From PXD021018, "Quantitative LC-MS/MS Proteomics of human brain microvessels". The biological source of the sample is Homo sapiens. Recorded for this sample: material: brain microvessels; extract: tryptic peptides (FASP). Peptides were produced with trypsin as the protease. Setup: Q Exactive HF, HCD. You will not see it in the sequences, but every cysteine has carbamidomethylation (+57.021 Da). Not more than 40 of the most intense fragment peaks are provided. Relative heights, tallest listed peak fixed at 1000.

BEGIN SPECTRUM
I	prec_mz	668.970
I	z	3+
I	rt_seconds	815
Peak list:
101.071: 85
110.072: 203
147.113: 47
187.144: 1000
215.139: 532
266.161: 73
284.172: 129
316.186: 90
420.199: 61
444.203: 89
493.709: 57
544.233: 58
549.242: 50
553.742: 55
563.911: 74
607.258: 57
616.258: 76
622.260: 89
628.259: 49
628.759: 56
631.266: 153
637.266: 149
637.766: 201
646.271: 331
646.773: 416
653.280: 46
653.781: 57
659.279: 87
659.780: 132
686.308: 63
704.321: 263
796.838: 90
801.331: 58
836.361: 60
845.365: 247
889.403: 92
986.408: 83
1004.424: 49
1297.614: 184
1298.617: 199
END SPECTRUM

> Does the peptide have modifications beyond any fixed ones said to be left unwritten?
Negative.

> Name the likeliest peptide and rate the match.
TLTPGGHAEHDGQPYCHK
Conf.: almost certain

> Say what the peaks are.
101.07  imm Q
110.07  imm H
147.11  y1
187.14  a2
215.14  b2
266.16  y2-H2O
284.17  y2
316.19  b3
420.20  internal-PGGHA
444.20  y3
493.71  y8-H2O^2
549.24  internal-PGGHAE
563.91  y15^3
704.32  y5
796.84  y14^2
836.36  y15-H2O^2
845.37  y15^2
889.40  y7
986.41  y8-H2O
1004.42  y8